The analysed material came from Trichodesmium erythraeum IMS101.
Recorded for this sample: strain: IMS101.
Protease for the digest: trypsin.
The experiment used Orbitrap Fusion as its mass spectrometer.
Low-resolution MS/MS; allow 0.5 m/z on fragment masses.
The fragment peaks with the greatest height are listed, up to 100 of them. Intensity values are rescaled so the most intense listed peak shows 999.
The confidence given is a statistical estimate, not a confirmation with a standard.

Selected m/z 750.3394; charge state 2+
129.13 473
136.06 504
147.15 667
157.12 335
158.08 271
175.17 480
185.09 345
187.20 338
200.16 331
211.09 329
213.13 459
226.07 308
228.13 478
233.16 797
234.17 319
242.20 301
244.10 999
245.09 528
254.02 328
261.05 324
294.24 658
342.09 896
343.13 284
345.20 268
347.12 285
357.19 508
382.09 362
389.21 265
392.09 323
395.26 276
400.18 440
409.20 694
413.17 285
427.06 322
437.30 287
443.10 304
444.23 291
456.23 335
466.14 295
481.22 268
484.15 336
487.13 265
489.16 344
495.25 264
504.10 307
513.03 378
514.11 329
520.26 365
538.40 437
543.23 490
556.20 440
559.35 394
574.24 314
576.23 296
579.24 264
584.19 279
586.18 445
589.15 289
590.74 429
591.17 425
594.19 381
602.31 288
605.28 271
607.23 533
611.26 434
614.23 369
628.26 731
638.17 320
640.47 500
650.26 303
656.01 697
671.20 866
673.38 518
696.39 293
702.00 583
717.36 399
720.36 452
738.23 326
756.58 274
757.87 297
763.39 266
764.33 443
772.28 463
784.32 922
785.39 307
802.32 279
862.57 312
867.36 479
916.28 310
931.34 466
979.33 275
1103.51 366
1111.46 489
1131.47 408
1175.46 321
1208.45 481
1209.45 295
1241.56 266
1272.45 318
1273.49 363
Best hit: INPDEFLDM[+15.9949]DFK
Match probability: 0.99
PTMs: oxidation on M9
Formula: C67H98N14O23S
Explained intensity: 19%
Protein: DUF3153 domain-containing protein (Tery_1147, Q116R5)
Observed mass: 1498.664 Da
Order not fixed by the main ion series: I1-N2, D4-E5
Interpreted peaks: 147.15 is y1 | 294.24 is y2 | 409.20 is y3 | 556.20 is y4 | 671.20 is y5 | 784.32 is y6 | 931.34 is y7 | 466.14 is y7++ | 1175.46 is y9 | 1272.45 is y10 | 228.13 is b2 | 129.13 is y1-H2O | 579.24 is y9-H2O++ | 211.09 is b2-NH3 | 200.16 is a2 | 785.39 is y6 iso1